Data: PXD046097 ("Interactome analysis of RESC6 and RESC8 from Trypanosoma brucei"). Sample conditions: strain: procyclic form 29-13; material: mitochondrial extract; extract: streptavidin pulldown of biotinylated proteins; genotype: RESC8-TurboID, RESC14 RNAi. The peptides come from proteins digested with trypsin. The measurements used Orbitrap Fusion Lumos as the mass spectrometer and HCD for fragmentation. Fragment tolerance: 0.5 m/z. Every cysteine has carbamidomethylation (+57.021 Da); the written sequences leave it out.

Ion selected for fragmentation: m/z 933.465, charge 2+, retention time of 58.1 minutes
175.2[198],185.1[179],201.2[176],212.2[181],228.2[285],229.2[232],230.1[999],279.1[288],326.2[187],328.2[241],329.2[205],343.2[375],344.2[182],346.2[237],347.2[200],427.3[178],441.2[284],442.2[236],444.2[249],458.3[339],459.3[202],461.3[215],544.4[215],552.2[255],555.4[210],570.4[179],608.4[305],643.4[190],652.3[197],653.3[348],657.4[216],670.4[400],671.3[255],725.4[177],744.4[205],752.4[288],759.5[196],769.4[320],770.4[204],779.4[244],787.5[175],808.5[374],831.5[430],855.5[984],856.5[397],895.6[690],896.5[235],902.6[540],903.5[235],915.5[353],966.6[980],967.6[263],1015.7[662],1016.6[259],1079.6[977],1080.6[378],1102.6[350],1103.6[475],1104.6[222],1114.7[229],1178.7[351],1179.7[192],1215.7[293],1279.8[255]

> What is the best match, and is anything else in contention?
DNLDETVLASSIM[Oxidation]NTVK 99%

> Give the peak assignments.
b2 = 230.1, y9 = 966.6, y10 = 1079.6, y8 = 895.6, b6-H2O = 670.4, y10 M+1 = 1080.6, b3 = 343.2, y7 = 808.5, y11 = 1178.7, b4 = 458.3, b7-H2O = 769.4, y5 = 608.4, y2-H2O = 228.2, b4-NH3 = 441.2, y9 M+1 = 967.6, y12 = 1279.8, y4-NH3 = 444.2, y8 M+1 = 896.5, y4 = 461.3, a7 = 759.5, y11 M+1 = 1179.7, b3-NH3 = 326.2, b2-H2O = 212.2, b5-NH3 = 570.4, b7 = 787.5

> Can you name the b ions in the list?
b2, b3, b4 and b7.